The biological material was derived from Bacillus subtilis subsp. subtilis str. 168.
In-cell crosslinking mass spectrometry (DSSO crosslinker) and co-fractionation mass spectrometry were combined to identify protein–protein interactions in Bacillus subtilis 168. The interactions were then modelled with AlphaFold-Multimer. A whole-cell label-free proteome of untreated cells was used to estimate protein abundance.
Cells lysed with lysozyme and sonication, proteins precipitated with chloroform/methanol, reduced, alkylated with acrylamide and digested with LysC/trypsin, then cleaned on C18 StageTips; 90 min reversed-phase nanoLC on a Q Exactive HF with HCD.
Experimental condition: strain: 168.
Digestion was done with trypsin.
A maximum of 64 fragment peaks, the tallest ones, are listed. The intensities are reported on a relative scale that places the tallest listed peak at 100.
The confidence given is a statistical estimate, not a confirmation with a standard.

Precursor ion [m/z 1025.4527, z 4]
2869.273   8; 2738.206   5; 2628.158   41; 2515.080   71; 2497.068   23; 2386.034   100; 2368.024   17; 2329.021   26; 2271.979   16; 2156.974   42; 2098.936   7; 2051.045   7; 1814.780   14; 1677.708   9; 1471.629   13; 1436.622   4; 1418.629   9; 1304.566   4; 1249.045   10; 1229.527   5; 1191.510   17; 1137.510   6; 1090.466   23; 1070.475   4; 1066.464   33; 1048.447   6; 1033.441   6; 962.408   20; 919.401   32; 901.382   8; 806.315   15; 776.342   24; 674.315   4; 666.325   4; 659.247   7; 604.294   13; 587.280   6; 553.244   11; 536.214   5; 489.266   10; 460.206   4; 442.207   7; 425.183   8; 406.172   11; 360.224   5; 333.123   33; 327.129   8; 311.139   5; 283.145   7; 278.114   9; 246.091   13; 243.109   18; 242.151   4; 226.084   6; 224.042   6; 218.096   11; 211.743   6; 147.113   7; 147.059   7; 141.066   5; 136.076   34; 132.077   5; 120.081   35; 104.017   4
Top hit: C[+71.0371]ASPNDFIFYNQLEGGN[+0.9840]GSVVHSGDNLTGAGEGDDENVK
Posterior probability: 80%
Runners-up: anything else, probability 20%
Ion assignments:
* 147.113 = y1
* 360.224 = y3
* 489.266 = y4
* 604.294 = y5
* 776.342 = y7
* 962.408 = y9
* 1033.441 = y10
* 1090.466 = y11
* 1191.510 = y12
* 1418.629 = y14
* 1677.708 = y17
* 1814.780 = y18
* 2156.974 = y22
* 2271.979 = y23
* 2329.021 = y24
* 2386.034 = y25
* 2515.080 = y26
* 2628.158 = y27
* 246.091 = b2
* 333.123 = b3
* 659.247 = b6
* 806.315 = b7
* 919.401 = b8
* 1066.464 = b9
* 1229.527 = b10
* 1471.629 = b12
* 1070.475 = y22-NH3++
* 2368.024 = y25-H2O
* 2497.068 = y26-H2O
* 1249.045 = y26-H2O++
* 2738.206 = y28-H2O
* 901.382 = b8-H2O
* 1048.447 = b9-H2O
* 147.059 = a1
* 218.096 = a2
* 242.151 = internal-QL
* 243.109 = internal-NQ
* 278.114 = internal-YN
* 283.145 = internal-FY-CO
* 311.139 = internal-FY
* 327.129 = internal-PND
* 406.172 = internal-YNQ
* 425.183 = internal-FYN
* 553.244 = internal-FYNQ
* 587.280 = internal-PNDFI
* 120.081 = immonium F
* 136.076 = immonium Y